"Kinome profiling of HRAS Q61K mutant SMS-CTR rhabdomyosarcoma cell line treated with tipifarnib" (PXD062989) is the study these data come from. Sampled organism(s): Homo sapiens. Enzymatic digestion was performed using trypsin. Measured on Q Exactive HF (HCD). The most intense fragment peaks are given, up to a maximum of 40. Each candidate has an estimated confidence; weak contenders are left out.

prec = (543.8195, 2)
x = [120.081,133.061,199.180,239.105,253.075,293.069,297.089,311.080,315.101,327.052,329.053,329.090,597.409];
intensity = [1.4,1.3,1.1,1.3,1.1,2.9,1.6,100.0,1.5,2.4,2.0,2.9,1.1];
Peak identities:
  199.180 a2
Putative peptide: ILVGNGLIC[Carbamidomethyl]K (confidence 40%); else something unlisted (confidence 60%)
Neutral mass: 1085.624 Da